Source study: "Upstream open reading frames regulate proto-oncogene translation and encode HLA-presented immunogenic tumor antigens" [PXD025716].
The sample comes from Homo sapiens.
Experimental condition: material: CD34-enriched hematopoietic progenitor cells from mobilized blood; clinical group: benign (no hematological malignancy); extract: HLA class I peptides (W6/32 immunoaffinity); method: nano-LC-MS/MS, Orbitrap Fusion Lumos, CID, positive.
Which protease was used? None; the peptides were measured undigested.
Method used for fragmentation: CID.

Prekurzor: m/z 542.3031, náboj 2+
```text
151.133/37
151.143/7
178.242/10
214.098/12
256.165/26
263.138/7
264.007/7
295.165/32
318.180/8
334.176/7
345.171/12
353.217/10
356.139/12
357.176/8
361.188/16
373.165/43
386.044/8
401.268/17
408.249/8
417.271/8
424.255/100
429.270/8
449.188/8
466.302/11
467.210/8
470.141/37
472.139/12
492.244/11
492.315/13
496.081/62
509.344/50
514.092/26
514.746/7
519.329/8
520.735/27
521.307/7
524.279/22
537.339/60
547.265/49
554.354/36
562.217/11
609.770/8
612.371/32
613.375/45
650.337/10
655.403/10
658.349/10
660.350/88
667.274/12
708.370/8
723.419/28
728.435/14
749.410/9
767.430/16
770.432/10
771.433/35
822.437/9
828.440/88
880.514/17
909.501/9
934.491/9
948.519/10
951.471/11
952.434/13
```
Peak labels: 361.188 -> y3 | 547.265 -> y4 | 660.350 -> y5 | 828.440 -> y7 | 256.165 -> b3 | 353.217 -> b4 | 424.255 -> b5 | 537.339 -> b6 | 723.419 -> b7 | 909.501 -> b8 | 519.329 -> b6-H2O | 509.344 -> a6
Possible identities:
1. ALAPALWWGV | confident, 99%
Chemical formula: C55H78N12O11
Monoisotopic mass: 1082.5913 Da
Explained intensity: 39%
Cleavages seen: 6 of 9
Observed mass: 1082.592 Da
Residues whose order the peaks leave open: A1-A3, G9-V10
Likely interfering peptide: NEIPSLILW (2+), giving 318.180 -> y2 | 357.176 -> b3 | 728.435 -> y6 | 767.430 -> b7 | 880.514 -> b8